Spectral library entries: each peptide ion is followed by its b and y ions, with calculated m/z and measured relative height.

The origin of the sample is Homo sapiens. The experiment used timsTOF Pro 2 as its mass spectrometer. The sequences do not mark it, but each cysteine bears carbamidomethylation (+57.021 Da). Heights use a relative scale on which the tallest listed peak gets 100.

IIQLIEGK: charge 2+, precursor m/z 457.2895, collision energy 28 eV
333.177 47 y3
355.234 45 b3
446.261 21 y4
468.318 37 b4
559.345 30 y5
687.404 100 y6
800.488 8 y7

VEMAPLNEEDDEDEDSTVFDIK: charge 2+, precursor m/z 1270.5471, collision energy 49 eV
260.197 60 y2
522.292 89 y4
528.249 100 b5
884.418 29 b8
1412.606 98 y12

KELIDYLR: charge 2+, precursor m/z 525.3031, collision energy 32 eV
371.229 44 b3
451.266 71 y3
484.313 27 b4
566.293 66 y4
599.340 35 b5
679.377 40 y5
762.403 48 b6
792.461 99 y6
921.504 100 y7

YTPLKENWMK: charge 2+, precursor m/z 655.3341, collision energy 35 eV
278.153 100 y2
578.276 87 y4
707.318 80 y5
835.413 55 y6
846.436 69 b7
948.497 33 y7
1045.550 68 y8
1163.555 44 b9